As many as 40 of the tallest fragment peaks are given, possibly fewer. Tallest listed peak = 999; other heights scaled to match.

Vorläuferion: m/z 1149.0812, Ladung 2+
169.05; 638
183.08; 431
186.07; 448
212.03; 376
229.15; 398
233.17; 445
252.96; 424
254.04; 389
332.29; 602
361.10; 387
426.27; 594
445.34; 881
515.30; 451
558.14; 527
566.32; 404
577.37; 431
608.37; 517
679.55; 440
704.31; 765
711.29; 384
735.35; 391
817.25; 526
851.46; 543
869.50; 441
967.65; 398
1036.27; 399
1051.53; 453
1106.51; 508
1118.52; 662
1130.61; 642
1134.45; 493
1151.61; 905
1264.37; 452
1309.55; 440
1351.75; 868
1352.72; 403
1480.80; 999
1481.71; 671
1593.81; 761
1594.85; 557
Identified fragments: 1480.80 is y12, 1151.61 is y9, 445.34 is y3, 1351.75 is y11, 704.31 is b6, 1593.81 is y13, 1481.71 is y12 isotope, 169.05 is b2-H2O, 332.29 is y2, 1594.85 is y13 isotope, 558.14 is b5-H2O, 817.25 is b7, 608.37 is y4, 679.55 is y5, 1352.72 is y11 isotope
Suggested sequence: ADLEM[Oxidation]QIESLTEELAYLK[Carbamidomethyl]K
Confidence in the match: favoured, 65%
Competing matches: ADLEM[Oxidation]QIESLTEELAYLKK[Carbamidomethyl] [outside chance, 10%]
These differ only in where the modification sits.

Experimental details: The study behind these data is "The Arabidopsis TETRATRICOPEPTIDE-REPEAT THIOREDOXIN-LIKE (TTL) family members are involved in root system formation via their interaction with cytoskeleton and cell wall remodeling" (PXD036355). Species sampled: Arabidopsis thaliana. Sample details: material: seedlings (2-week-old); extract: anti-GFP immunoprecipitate. Digested with trypsin. Analysis was carried out on Orbitrap Fusion. Expect fragment mass errors of up to 0.5 m/z.